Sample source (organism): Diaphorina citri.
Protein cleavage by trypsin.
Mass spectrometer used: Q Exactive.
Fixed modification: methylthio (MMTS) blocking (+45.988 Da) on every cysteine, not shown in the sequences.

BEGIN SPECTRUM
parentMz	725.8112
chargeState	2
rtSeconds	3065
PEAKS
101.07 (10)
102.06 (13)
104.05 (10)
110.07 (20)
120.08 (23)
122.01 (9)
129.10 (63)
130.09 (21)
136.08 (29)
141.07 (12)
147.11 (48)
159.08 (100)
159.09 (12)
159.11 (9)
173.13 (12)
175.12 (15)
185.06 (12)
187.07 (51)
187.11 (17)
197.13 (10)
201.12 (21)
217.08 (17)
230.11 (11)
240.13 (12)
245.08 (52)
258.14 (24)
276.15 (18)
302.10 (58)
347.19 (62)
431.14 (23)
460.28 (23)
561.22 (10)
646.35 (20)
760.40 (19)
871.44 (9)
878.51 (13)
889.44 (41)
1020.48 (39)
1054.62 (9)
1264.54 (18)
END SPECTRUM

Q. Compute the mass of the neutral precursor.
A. By the relation M = (m/z − 1.00728) × 2, M is 1449.608 Da.

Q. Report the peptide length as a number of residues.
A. Peptide length = 12 residues.

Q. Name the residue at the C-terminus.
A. Lysine, i.e. K.

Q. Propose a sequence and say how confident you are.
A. DADEMENWIAEK
Confidence: 0.99

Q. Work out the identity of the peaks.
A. y1 at 147.11, y2 at 276.15, y3 at 347.19, y4 at 460.28, y5 at 646.35, y6 at 760.40, y7 at 889.44, y8 at 1020.48, y10 at 1264.54, b2 at 187.07, b3 at 302.10, b4 at 431.14, y1-18 at 129.10, y1-17 at 130.09, y2-18 at 258.14, y7-18 at 871.44, a2 at 159.08, DE-28 internal at 217.08, DE internal at 245.08, MENW internal at 561.22, immonium E at 102.06, immonium M at 104.05, immonium W at 159.09

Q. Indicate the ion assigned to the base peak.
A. The peak at m/z 159.08 belongs to a2, i.e. the first 2 residues (DA), charge 1+, minus CO.

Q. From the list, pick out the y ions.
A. y1, y2, y3, y4, y5, y6, y7, y8 and y10.

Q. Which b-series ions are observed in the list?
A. b2, b3 and b4.